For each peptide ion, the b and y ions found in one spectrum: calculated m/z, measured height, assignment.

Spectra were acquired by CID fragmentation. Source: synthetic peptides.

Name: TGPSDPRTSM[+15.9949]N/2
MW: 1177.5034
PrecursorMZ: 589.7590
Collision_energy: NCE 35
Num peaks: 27
256.129 7 b3
280.096 13 y2
312.642 1 y5++
343.161 16 b4
356.175 1 b7++
361.169 2 y6++
367.128 6 y3
406.698 1 b8++
418.682 1 y7++
450.215 2 b9++
458.188 309 b5
462.198 1 y8++
468.176 12 y4
510.724 999 y9++
523.732 100 b10++
539.235 110 y10++
555.241 2 b6
624.277 9 y5
711.342 15 b7
721.330 649 y6
812.390 11 b8
836.357 72 y7
899.422 17 b9
923.389 35 y8
1020.441 19 y9
1046.457 8 b10
1077.463 1 y10

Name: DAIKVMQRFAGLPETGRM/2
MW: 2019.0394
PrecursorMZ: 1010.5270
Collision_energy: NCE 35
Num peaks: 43
300.155 2 b3
306.159 2 y2
363.181 7 y3
428.250 5 b4
464.229 98 y4
466.237 5 y9++
527.319 24 b5
545.297 2 b9++
593.271 4 y5
609.327 2 b11++
617.822 5 y11++
658.359 9 b6
665.869 3 b12++
681.851 10 y12++
690.324 104 y6
714.395 4 b13++
747.371 12 y13++
778.916 7 b14++
786.418 16 b7
796.905 23 y14++
803.408 25 y7
829.440 4 b15++
857.951 8 b16++
860.429 64 y8
917.495 19 y16++
931.467 73 y9
936.001 213 b17++
942.519 42 b8
953.013 999 y17++
1078.535 82 y10
1089.587 13 b9
1160.625 34 b10
1217.646 49 b11
1234.636 6 y11
1330.730 122 b12
1362.695 5 y12
1427.783 6 b13
1493.735 4 y13
1556.825 100 b14
1592.804 2 y14
1657.873 2 b15
1714.895 6 b16
1720.899 1 y15

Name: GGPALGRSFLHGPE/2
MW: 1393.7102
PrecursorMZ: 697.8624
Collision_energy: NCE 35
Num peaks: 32
212.103 9 b3
245.113 166 y2
283.140 26 b4
302.135 261 y3
305.177 4 b7++
393.693 13 y7++
396.224 48 b5
422.227 25 b9++
439.194 323 y4
453.246 82 b6
500.254 29 y9++
547.299 999 b11++
552.278 83 y5
556.796 77 y10++
575.809 695 b12++
592.315 76 y11++
609.347 151 b7
624.336 964 b13++
640.841 174 y12++
669.352 153 y13++
786.378 77 y7
843.447 182 b9
942.479 21 y8
956.531 752 b10
999.501 250 y9
1093.590 692 b11
1112.585 74 y10
1150.612 300 b12
1183.622 34 y11
1247.664 57 b13
1280.675 4 y12
1337.696 1 y13

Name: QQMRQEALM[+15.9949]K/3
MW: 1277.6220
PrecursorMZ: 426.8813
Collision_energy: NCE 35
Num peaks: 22
147.113 72 y1
204.120 38 y3++
239.638 58 y4++
257.124 25 b2
294.148 121 y2
304.160 8 y5++
368.189 120 y6++
388.165 82 b3
401.187 141 b6++
407.232 478 y3
446.239 999 y7++
478.269 982 y4
493.248 18 b8++
511.760 793 y8++
544.266 97 b4
566.766 289 b9++
575.789 141 y9++
607.312 208 y5
672.325 17 b5
735.371 95 y6
872.404 7 b7
891.472 2 y7

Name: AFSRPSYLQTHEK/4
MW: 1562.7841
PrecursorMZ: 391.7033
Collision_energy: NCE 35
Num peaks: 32
147.113 1 y1
172.092 1 y4+++
207.111 1 y3++
214.778 1 y5+++
219.113 45 b2
231.627 9 b4++
257.635 3 y4++
276.155 3 y2
280.153 1 b5++
306.145 1 b3
321.664 3 y5++
323.669 1 b6++
335.838 1 y8+++
368.189 6 y9+++
378.206 11 y6++
405.201 1 b7++
413.214 4 y3
420.223 6 y10+++
449.233 999 y11+++
459.738 3 y7++
462.246 16 b4
473.233 5 b12+++
503.254 1 y8++
514.262 12 y4
525.772 1 b9++
551.780 8 y9++
576.296 1 b10++
642.321 11 y5
646.331 1 b6
709.347 1 b12++
755.405 1 y6
918.468 1 y7